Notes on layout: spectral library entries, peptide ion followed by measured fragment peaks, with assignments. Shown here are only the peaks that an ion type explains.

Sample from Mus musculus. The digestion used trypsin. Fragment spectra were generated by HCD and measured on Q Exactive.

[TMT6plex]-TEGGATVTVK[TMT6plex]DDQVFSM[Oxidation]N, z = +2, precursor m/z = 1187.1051
230.1700 <100> tag ion
817.4474 <88> b12++ isotope
816.9442 <77> b12++
881.4746 <70> b13++ isotope
460.2602 <50> b2+
880.9753 <49> b13++
331.2179 <35> b1+
759.4315 <32> b11++
574.3002 <27> b4+
746.3875 <25> b6+
303.2226 <23> a1+
617.3448 <23> a5+
931.0076 <20> b14++ isotope
645.3401 <20> b5+
432.2652 <18> a2+
930.5089 <15> b14++
845.4556 <14> b7+
1038.5449 <12> b16-H2O++
946.5057 <7> b8+
235.0744 <7> internal-SM[Oxidation]
728.3769 <7> b6-H2O+
701.9149 <7> b10++
P(correct): 99%

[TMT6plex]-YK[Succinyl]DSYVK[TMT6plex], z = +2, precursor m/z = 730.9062
230.1704 <100> tag ion
376.2762 <46> y1+
725.4403 <28> y4+
736.3724 <20> b3+
393.2338 <17> b1+
475.3446 <16> y2+
365.2388 <14> a1+
621.3447 <9> b2+
986.4620 <8> b5+
840.4656 <8> y5+
638.4094 <6> y3+
823.3961 <6> b4+
1085.5348 <5> b6+
136.0759 <5> Imm-Y
958.4717 <5> a5+
593.3498 <3> a2+
1068.5814 <3> y6+
P(correct): 90%